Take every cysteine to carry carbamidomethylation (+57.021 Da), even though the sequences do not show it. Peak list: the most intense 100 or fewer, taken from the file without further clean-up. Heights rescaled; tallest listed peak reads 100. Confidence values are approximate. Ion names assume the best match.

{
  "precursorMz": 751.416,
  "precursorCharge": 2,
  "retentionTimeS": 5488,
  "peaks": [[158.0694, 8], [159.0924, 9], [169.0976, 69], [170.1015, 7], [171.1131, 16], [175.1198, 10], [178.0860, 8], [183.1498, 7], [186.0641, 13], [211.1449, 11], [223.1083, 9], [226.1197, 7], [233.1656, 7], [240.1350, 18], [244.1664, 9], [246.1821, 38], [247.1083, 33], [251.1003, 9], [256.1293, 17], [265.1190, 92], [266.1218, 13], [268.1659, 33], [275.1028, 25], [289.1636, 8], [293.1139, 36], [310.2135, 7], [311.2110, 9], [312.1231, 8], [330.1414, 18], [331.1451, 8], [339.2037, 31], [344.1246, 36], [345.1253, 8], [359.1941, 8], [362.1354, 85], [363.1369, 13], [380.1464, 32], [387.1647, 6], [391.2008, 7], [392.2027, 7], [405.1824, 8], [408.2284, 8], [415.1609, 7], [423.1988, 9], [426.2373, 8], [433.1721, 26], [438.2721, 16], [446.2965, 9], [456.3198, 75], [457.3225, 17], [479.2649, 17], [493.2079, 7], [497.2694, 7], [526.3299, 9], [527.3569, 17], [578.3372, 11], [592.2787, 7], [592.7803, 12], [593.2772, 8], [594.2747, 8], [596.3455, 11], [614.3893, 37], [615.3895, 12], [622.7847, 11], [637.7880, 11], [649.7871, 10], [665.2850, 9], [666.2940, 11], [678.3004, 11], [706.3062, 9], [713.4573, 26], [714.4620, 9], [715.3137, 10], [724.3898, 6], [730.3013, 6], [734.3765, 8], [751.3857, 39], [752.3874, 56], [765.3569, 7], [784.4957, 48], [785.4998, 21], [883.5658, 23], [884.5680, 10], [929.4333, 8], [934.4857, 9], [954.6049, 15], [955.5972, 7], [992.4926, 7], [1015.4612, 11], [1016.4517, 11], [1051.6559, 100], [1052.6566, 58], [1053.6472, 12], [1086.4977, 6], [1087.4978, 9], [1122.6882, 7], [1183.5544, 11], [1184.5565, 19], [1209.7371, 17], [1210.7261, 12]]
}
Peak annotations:
246.1821	y2 +VK
456.3198	y4 +PI
527.3569	y5 +A
614.3893	y6 +S
713.4573	y7 +V
784.4957	y8 +A
883.5658	y9 +V
954.6049	y10 +A
1051.6559	y11 +P
526.3299	y11++
1122.6882	y12 +A
293.1139	b2 +[Acetyl]-SY
380.1464	b3 +S
275.1028	b2-H2O
362.1354	b3-H2O
433.1721	b4-H2O
265.1190	a2
169.0976	internal-AP
171.1131	internal-AV
183.1498	internal-PI-CO
211.1449	internal-PI
240.1350	internal-APA
256.1293	internal-SAP
268.1659	internal-PAV
310.2135	internal-PIV
339.2037	internal-APAV
438.2721	internal-PAVAV
170.1015	internal-AP isotope
266.1218	a2 isotope
363.1369	b3-H2O isotope
457.3225	y4 isotope
615.3895	y6 isotope
714.4620	y7 isotope
785.4998	y8 isotope
884.5680	y9 isotope
1052.6566	y11 isotope
Sequence: [Acetyl]-SYSAPAVAVSAPIVK
Reliability: medium, 80%
Competing matches: other - very low, 20%

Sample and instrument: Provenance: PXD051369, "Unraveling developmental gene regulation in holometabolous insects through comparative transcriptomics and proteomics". Origin (species): Bombyx mori. Experimental condition: material: whole animal; time: pupa, day 3 post-pupation; stage: pupa. Cleavage enzyme: trypsin. The spectra come from Orbitrap Exploris 480, and fragmentation was by HCD.